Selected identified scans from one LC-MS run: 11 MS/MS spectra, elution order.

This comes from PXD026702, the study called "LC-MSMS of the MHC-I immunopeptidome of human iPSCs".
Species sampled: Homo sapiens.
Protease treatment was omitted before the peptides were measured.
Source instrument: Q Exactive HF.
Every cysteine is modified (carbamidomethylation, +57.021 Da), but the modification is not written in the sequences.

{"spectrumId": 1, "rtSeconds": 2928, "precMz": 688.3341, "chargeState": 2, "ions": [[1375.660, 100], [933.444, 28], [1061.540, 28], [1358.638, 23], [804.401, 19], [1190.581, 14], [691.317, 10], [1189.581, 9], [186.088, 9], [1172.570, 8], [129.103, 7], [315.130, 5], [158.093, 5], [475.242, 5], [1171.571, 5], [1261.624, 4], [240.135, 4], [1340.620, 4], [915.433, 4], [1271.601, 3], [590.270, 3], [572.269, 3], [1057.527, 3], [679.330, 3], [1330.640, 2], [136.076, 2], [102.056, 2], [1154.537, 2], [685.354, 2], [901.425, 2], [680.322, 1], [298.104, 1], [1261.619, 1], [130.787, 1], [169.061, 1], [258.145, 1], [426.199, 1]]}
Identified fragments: 475.242: y3 +RNW, 590.270: y4 +D, 691.317: y5 +T, 804.401: y6 +L, 933.444: y7 +E, 1061.540: y8 +K, 1190.581: y9 +E, 1261.619: y10 +A, 186.088: b2 +NA, 315.130: b3 +E, 572.269: b5 +KE, 685.354: b6 +L, 901.425: b8 +TD, 1057.527: b9 +R, 1171.571: b10 +N, 915.433: y7-H2O, 1172.570: y9-H2O, 169.061: b2-NH3, 298.104: b3-NH3, 426.199: b4-NH3, 1154.537: b10-NH3, 158.093: a2, 679.330: precursor-H2O 2+, 1375.660: precursor, 240.135: internal EK-H2O, 258.145: internal EK, 102.056: imm E
Proposed sequence: NAEKELTDRNW (99%)
Matched intensity: 83%
Backbone bonds with an ion: 10 of 10
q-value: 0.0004
Source protein: Nuclear pore complex protein Nup50 (NUP50, Q9UKX7)
Species: Homo sapiens
Measured neutral mass: 1374.654 Da
Order not fixed by the main ion series: none

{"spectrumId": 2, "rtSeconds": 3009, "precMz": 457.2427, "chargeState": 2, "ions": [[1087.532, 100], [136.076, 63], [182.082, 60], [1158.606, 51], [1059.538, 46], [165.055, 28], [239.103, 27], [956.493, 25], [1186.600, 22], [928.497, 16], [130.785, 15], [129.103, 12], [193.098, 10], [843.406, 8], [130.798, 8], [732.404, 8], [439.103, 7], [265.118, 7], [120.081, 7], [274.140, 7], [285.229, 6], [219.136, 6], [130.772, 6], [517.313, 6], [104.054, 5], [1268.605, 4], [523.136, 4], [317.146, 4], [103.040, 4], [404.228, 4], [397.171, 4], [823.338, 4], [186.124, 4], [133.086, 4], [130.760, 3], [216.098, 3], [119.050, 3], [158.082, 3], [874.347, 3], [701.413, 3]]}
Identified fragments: 182.082: y1 +Y, 239.103: y2 +G, 397.171: y4 +SA, 186.124: b2 +GK, 404.228: b4 +AF, 517.313: b5 +I, 732.404: b8 +SAG, 216.098: internal SAG, 120.081: imm F, 136.076: imm Y
Proposed sequence: GKAFISAGY (99%)
Matched intensity: 30%
Backbone bonds with an ion: 5 of 8
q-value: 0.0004
Source protein: Zinc finger protein 101 (ZNF101, Q8IZC7)
Species: Homo sapiens
Measured neutral mass: 912.471 Da
Order not fixed by the main ion series: G1-K2, A3-F4, S6-A7

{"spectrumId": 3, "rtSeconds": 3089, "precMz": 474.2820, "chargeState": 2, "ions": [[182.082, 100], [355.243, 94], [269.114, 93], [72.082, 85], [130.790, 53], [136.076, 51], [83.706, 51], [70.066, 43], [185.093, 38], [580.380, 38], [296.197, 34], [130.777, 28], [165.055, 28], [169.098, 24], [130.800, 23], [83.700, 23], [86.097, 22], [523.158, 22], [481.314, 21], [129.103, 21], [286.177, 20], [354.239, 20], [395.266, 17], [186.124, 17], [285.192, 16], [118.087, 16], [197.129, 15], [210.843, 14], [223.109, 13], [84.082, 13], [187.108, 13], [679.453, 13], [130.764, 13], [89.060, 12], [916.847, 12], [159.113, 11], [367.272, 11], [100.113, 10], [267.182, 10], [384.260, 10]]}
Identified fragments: 182.082: y1 +Y, 269.114: y2 +S, 186.124: b2 +GK, 285.192: b3 +V, 481.314: b5 +PV, 580.380: b6 +V, 679.453: b7 +V, 169.098: b2-NH3, 267.182: b3-H2O, 159.113: internal VS-CO, 187.108: internal VS, 197.129: internal VP, 286.177: internal VVS, 296.197: internal VPV, 395.266: internal VPVV, 70.066: imm P, 72.082: imm V, 84.082: imm K-NH3, 136.076: imm Y
Proposed sequence: GKVPVVVSY (99%)
Matched intensity: 54%
Backbone bonds with an ion: 6 of 8
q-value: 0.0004
Source protein: Malignant fibrous histiocytoma-amplified sequence 1 (MFHAS1, Q9Y4C4)
Species: Homo sapiens
Measured neutral mass: 946.549 Da
Order not fixed by the main ion series: G1-K2, P4-V5

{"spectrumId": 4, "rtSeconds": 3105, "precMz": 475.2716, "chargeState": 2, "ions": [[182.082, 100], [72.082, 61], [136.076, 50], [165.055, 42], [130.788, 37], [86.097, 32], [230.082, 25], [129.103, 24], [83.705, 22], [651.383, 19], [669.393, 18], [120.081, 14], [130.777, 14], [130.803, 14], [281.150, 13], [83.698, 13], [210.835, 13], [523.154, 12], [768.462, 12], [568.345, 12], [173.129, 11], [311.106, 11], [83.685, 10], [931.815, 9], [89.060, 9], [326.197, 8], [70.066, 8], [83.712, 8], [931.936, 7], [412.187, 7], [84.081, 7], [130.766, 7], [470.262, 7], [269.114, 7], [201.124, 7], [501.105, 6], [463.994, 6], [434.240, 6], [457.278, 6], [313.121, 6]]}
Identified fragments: 182.082: y1 +Y, 281.150: y2 +V, 568.345: b6, 669.393: b7 +T, 768.462: b8 +V, 651.383: b7-H2O, 326.197: b7-H2O 2+, 173.129: internal TV-CO, 201.124: internal TV, 70.066: imm P, 72.082: imm V, 84.081: imm K-NH3, 86.097: imm L/I, 136.076: imm Y
Proposed sequence: AKGPTLTVY (90%)
Matched intensity: 51%
Backbone bonds with an ion: 3 of 8
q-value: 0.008
Source protein: Cullin-1 (CUL1, Q13616)
Species: Homo sapiens
Measured neutral mass: 948.529 Da
Order not fixed by the main ion series: A1-L6

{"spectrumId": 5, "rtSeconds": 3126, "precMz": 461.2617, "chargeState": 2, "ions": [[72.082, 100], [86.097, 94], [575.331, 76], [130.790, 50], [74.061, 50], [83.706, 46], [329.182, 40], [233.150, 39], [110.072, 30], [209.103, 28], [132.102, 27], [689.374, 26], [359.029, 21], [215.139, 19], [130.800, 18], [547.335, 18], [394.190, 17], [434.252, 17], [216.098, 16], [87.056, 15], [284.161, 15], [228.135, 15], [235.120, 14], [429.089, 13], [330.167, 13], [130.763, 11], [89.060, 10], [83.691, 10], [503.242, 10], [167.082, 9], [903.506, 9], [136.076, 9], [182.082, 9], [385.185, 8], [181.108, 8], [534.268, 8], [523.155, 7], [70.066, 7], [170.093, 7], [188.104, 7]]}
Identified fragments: 132.102: y1 +L, 233.150: y2 +T, 209.103: b2 +HA, 575.331: b6, 689.374: b7 +N, 215.139: y2-H2O, 329.182: y3-H2O, 330.167: y3-NH3, 181.108: a2, 547.335: a6, 188.104: internal NT-CO, 216.098: internal NT, 228.135: internal IN, 70.066: imm P, 72.082: imm V, 74.061: imm T, 86.097: imm L/I, 87.056: imm N, 110.072: imm H
Proposed sequence: HAGPVINTL (99%)
Matched intensity: 66%
Backbone bonds with an ion: 4 of 8
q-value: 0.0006
Source protein: CREB-binding protein (CREBBP, Q92793)
Species: Homo sapiens
Measured neutral mass: 920.509 Da
Order not fixed by the main ion series: H1-A2, G3-I6

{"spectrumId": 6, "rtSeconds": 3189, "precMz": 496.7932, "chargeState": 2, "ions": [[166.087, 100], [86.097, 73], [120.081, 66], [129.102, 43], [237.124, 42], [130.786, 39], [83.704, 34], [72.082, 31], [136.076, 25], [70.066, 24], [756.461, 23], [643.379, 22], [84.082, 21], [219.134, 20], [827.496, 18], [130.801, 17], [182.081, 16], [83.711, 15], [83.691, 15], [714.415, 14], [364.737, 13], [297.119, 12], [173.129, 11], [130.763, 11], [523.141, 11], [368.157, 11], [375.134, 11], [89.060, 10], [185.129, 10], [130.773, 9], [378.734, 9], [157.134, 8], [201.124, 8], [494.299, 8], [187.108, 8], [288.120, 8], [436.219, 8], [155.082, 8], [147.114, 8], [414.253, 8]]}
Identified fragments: 166.087: y1 +F, 237.124: y2 +A, 643.379: b6, 756.461: b7 +L, 378.734: b7 2+, 827.496: b8 +A, 414.253: b8 2+, 157.134: internal LA-CO, 173.129: internal VT-CO, 185.129: internal LA, 201.124: internal VT, 288.120: internal TGE, 72.082: imm V, 84.082: imm K-NH3, 86.097: imm L/I, 120.081: imm F
Proposed sequence: KKVTGELAF (90%)
Matched intensity: 54%
Backbone bonds with an ion: 3 of 8
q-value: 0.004
Source protein: Condensin-2 complex subunit G2 (NCAPG2, Q86XI2)
Species: Homo sapiens
Measured neutral mass: 991.572 Da
Order not fixed by the main ion series: K1-E6

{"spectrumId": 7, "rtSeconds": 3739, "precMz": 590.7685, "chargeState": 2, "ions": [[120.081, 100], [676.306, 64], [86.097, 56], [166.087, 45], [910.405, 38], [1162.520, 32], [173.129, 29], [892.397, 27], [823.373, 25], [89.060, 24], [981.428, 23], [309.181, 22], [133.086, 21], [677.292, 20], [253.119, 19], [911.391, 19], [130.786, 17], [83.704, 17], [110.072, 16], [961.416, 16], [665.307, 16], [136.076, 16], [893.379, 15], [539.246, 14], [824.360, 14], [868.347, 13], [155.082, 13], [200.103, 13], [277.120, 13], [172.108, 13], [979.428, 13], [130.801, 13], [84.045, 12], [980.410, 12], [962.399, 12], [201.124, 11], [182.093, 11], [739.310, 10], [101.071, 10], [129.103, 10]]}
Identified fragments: 166.087: y1 +F, 253.119: y2 +S, 739.310: y6, 868.347: y7 +E, 981.428: y8 +L, 200.103: b2 +QA, 182.093: b2-H2O, 539.246: b5-H2O, 676.306: b6-H2O, 677.292: b6-NH3, 823.373: b7-H2O, 824.360: b7-NH3, 910.405: b8-H2O, 911.391: b8-NH3, 101.071: a1, 172.108: a2, 84.045: imm E-H2O, 86.097: imm L/I, 110.072: imm H, 120.081: imm F
Proposed sequence: QALEDHFSSF (99%)
Matched intensity: 61%
Backbone bonds with an ion: 5 of 9
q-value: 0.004
Source protein: RNA-binding protein 3 (RBM3, P98179)
Species: Homo sapiens
Measured neutral mass: 1179.522 Da
Order not fixed by the main ion series: Q1-A2, D5-S8

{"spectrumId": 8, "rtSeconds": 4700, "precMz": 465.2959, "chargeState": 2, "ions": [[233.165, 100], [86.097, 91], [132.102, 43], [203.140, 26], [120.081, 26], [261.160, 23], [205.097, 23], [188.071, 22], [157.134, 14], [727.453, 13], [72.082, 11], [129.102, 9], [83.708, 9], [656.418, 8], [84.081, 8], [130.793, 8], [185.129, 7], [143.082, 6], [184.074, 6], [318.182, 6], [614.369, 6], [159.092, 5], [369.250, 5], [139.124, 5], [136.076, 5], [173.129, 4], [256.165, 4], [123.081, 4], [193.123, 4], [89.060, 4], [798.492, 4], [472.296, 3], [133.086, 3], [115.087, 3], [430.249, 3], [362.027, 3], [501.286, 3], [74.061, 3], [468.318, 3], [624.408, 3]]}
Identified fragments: 132.102: y1 +L, 203.140: y2 +A, 472.296: b4, 656.418: b6 +LA, 727.453: b7 +A, 798.492: b8 +A, 185.129: y2-H2O, 256.165: y3-H2O, 369.250: internal LLAA, 72.082: imm V, 84.081: imm K-NH3, 86.097: imm L/I
Proposed sequence: MKVLLAAAL (98%)
Matched intensity: 42%
Backbone bonds with an ion: 4 of 8
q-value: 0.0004
Source protein: Peptidyl-prolyl cis-trans isomerase B (PPIB, P23284)
Species: Homo sapiens
Measured neutral mass: 928.577 Da
Order not fixed by the main ion series: M1-L4, L5-A6

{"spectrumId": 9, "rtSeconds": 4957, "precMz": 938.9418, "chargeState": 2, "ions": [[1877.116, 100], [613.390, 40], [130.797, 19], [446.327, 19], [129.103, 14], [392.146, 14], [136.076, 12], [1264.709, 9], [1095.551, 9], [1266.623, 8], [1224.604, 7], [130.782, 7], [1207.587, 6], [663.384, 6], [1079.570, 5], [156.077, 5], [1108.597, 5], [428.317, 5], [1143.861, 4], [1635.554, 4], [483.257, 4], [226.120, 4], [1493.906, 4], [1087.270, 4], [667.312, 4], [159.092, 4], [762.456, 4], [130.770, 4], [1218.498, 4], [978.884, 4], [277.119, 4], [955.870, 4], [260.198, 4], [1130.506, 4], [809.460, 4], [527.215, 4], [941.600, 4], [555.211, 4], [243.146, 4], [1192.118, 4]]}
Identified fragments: 260.198: y2 +KI, 663.384: y6, 762.456: y7 +V, 1095.551: y10 +SMD, 277.119: b2 +FE, 392.146: b3 +D, 555.211: b4 +Y, 527.215: a4, 136.076: imm Y
Proposed sequence: FEDYVQSMDVAAFNKI (90%)
Matched intensity: 16%
Backbone bonds with an ion: 7 of 15
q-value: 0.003
Source protein: Elongation factor 1-beta (EEF1B2, P24534)
Species: Homo sapiens
Measured neutral mass: 1875.869 Da
Order not fixed by the main ion series: F1-E2, V5-Q6, S7-D9, A11-N14, K15-I16

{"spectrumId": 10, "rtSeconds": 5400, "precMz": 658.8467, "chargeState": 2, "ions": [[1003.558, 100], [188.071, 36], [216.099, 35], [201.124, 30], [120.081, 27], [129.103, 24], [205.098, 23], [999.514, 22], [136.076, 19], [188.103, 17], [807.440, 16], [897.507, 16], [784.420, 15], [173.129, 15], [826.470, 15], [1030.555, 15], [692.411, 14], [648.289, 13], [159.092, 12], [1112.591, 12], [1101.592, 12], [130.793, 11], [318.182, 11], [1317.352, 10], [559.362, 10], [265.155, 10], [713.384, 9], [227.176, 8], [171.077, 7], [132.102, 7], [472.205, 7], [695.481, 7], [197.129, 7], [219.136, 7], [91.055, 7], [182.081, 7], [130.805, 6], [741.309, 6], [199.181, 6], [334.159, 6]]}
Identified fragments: 205.098: y1 +W, 318.182: y2 +L, 559.362: y4 +KL, 1030.555: y9, 1101.592: y10 +A, 216.099: b2 +NT, 999.514: b10, 1112.591: b11 +L, 741.309: b8-NH3, 188.103: a2, 159.092: imm W
Proposed sequence: NTAGDDLAKLLW (90%)
Matched intensity: 27%
Backbone bonds with an ion: 5 of 11
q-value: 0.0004
Source protein: Serine/threonine-protein kinase mTOR (MTOR, P42345)
Species: Homo sapiens
Measured neutral mass: 1315.679 Da
Order not fixed by the main ion series: N1-T2, G4-A8, K9-L10

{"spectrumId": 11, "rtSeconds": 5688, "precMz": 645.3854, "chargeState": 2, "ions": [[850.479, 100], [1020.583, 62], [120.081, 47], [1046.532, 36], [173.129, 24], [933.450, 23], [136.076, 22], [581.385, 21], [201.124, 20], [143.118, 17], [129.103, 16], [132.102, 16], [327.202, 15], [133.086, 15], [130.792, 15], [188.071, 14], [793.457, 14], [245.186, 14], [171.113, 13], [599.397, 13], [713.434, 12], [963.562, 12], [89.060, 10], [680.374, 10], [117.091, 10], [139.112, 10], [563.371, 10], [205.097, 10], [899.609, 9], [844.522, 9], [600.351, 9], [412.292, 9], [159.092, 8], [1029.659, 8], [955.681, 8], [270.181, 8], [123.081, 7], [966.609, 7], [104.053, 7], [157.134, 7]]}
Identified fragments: 680.374: y6, 793.457: y7 +L, 850.479: y8 +G, 963.562: y9 +I, 1020.583: y10 +G, 171.113: b2 +GL, 270.181: b3 +V, 327.202: b4 +G, 966.609: b10, 143.118: a2, 173.129: internal LS-CO, 201.124: internal LS, 120.081: imm F
Proposed sequence: GLVGIGLSRLFSA (99%)
Matched intensity: 50%
Backbone bonds with an ion: 7 of 12
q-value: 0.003
Source protein: Squalene synthase (FDFT1, P37268)
Species: Homo sapiens
Measured neutral mass: 1288.756 Da
Order not fixed by the main ion series: G1-L2, S8-L10, F11-A13